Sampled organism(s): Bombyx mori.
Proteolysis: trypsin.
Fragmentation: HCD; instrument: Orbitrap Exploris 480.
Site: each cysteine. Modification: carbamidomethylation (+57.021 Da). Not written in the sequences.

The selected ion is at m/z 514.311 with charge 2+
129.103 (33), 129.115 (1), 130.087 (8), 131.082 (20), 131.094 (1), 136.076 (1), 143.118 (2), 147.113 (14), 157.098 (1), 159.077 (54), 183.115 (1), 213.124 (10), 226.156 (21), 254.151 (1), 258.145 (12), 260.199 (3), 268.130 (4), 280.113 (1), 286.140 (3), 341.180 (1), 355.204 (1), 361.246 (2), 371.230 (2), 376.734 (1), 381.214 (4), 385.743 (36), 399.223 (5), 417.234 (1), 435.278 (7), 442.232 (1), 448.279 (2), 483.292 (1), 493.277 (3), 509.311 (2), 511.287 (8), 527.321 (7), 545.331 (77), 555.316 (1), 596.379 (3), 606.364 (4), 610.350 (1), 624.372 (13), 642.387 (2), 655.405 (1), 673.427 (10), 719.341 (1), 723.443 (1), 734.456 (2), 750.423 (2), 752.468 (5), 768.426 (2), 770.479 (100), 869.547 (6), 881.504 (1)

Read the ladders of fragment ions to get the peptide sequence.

The neutral mass of the precursor (m/z 514.311, 2+) is 1026.607 Da.

Reading the y ions from the C-terminus, with water plus a proton (19.018) as the start:
y1 147.113: +128.095 = K
y2 260.199: +113.086 = L/I
y3 361.246: +101.047 = T
y4 448.279: +87.033 = S
y5 545.331: +97.052 = P
y6 673.427: +128.096 = K
y7 770.479: +97.052 = P
y8 869.547: +99.068 = V
MH+ exceeds the last y ion by 158.07, corresponding to possibly A + S, or G + T

Reading the b ions from the N-terminus, with a proton (1.007) as the start:
b2 159.077: +158.070 = possibly A + S, or G + T
b3 258.145: +99.068 = V
b5 483.292: +225.147 = possibly K + P
b(n) 768.426: +285.134 = possibly E + R, or V + W
b(n) 881.504: +113.078 = L/I
Delta mass, final b ion to full peptide (MH+ minus water): 128.10 = K

Partial sequence: [158.070 Da]VPKPSTLK. I and L are not distinguished.

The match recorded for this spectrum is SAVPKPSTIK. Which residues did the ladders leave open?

SA weighs 158.069, for the gap of 158.070.
Total: 1026.607 Da calculated, 1026.607 Da from the precursor.

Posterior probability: 99%
Annotated peaks: 770.48 y7 | 545.33 y5 | 159.08 b2 | 385.74 y7^2 | 129.10 y1-H2O | 226.16 int PK | 131.08 a2 | 147.11 y1 | 624.37 int PKPSTI | 258.15 b3 | 673.43 y6 | 130.09 y1-NH3 | 511.29 int PKPST | 435.28 y8^2 | 527.32 y5-H2O | 869.55 y8 | 399.22 int PSTI | 752.47 y7-H2O | 268.13 int PST-H2O | 286.14 int PST | 260.20 y2 | 768.43 b8 | 448.28 y4 | 750.42 b8-H2O | 361.25 y3 | 376.73 y7-H2O^2 | 483.29 b5 | 881.50 b9